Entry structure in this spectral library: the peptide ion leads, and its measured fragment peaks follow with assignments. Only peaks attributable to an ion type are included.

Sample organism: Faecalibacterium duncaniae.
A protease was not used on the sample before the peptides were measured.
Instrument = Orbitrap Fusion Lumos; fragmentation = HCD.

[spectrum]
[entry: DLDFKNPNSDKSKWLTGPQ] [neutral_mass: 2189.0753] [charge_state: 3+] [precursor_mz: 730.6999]
#m/z;Int.;Annotation
120.081;240;imm. F
147.077;172;y1
201.124;748;a2
226.119;208;y2-H2O
227.103;113;y2-NH3
229.119;236;b2
244.130;1000;y2
284.125;161;y3-NH3
301.152;329;y3
331.163;127;internal SDK
344.147;282;b3
402.200;121;y4
733.360;266;b6
786.397;102;y14^2
916.488;121;y8
981.490;196;y17^2
Confidence: secure

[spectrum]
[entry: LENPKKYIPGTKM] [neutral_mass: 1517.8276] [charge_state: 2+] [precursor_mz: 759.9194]
#m/z;Int.;Annotation
136.076;97;imm. Y
215.140;203;a2
243.135;373;b2
256.130;125;internal PGT
278.154;376;y2
357.178;231;b3
379.203;80;y3
384.225;308;internal PGTK
436.226;94;y4
515.267;78;y5-H2O
533.277;1000;y5
573.319;85;y10-NH3^2
581.839;229;y10^2
630.400;262;internal PKKYI
638.861;268;y11^2
685.398;336;b12^2
703.380;73;y12^2
710.423;141;b6
750.918;97;parent-H2O^2
751.412;120;parent-NH3^2
809.422;101;y7
855.473;99;b7-H2O
873.485;272;b7
937.520;135;y8
986.571;678;b8
1162.668;293;y10
1241.691;134;b11
Confidence: secure